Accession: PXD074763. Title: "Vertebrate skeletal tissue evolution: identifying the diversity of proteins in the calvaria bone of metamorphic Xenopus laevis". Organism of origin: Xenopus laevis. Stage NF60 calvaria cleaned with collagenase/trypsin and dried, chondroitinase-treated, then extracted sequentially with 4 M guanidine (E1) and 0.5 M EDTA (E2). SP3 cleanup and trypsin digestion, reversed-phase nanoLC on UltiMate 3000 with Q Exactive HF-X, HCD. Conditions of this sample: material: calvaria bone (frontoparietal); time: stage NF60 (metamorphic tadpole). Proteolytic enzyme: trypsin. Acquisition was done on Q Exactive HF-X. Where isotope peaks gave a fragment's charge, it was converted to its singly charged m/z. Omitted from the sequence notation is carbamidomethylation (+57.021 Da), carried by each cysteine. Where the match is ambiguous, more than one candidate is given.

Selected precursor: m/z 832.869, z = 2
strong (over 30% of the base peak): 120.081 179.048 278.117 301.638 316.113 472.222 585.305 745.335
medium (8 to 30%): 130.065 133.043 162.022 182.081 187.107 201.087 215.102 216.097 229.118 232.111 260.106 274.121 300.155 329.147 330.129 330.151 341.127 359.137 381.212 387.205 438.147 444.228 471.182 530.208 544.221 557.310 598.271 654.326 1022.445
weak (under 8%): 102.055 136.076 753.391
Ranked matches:
1. AEDVDLPTCLLCVC (0.99)
Chemical formula: C68H113N17O25S3 | Intensity explained: 59% | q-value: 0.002 | Protein: Mimecan (ogn.S, Q66KZ5) | Taxon: Xenopus laevis | Termini: one end was not made by the enzyme | Order not fixed by the main ion series: A1-E2, V4-D5, P7-L11
Marked peaks: imm. E at 102.06 | imm. C(cam) at 133.04 | y1 at 179.05 | b2 at 201.09 | y2-H2O at 260.11 | y2 at 278.12 | b3 at 316.11 | int(DVD) at 330.13 | int(PTC-H2O) at 341.13 | int(PTC) at 359.14 | int(CLL) at 387.21 | y3 at 438.15 | int(LPTC) at 472.22 | b5 at 530.21 | int(PTCLL) at 585.31 | int(PTCLLC) at 745.34 | y8 at 1022.45